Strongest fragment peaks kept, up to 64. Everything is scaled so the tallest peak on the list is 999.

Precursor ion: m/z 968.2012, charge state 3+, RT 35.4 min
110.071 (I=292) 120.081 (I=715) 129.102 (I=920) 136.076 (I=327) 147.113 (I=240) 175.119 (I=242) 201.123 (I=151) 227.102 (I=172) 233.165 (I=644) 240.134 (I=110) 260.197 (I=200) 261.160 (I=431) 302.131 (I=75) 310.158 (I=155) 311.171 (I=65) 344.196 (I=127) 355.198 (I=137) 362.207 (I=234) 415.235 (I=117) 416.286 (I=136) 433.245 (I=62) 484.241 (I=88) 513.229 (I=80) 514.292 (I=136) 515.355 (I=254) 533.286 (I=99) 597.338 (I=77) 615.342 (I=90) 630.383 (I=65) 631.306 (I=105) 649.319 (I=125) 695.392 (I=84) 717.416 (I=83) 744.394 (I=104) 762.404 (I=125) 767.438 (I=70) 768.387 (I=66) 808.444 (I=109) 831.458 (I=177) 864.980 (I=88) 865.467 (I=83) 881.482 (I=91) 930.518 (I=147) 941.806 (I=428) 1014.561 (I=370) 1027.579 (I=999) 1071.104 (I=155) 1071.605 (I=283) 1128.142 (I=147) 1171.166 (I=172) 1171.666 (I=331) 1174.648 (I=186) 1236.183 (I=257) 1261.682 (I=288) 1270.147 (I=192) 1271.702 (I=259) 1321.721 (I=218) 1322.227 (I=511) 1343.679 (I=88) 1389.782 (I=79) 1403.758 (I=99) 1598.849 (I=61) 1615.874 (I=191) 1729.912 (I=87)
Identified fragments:
147.113  y1
260.197  y2
416.286  y4
515.355  y5
630.383  y6
717.416  y7
831.458  y8
930.518  y9
1027.579  y10
514.292  y10^2+
1174.648  y11
1261.682  y12
1389.782  y13
695.392  y13^2+
1615.874  y15
808.444  y15^2+
1729.912  y16
865.467  y16^2+
1014.561  y19^2+
1071.104  y20^2+
1171.166  y22^2+
1321.721  y25^2+
881.482  y25^3+
261.160  b2
362.207  b3
433.245  b4
649.319  b6
762.404  b7
864.980  b16^2+
129.102  y1-H2O
1598.849  y15-NH3
344.196  b3-H2O
415.235  b4-H2O
631.306  b6-H2O
744.394  b7-H2O
233.165  a2
201.123  SL internal
227.102  PE internal
311.171  PVN internal
355.198  PEK internal
513.229  PVNSD internal
120.081  F immonium
1071.605  y20^2+ isotope
1171.666  y22^2+ isotope
1322.227  y25^2+ isotope
Potential peptides: {"LFTAESLIGLKNPEKSFPVNSDVGVLK": "almost certain, 99%"}
Modifications: none
Mass error: -1.2 ppm
Cleavages seen: 21 of 26
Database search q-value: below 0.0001
Protein's organism: Homo sapiens
Order not fixed by the main ion series: L1-F2, G9-K11, P13-E14, G24-V25

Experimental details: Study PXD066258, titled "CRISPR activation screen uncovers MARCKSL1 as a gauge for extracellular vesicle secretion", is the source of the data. The sample under study is from Homo sapiens. Protease used: trypsin. The spectra were recorded with HCD fragmentation.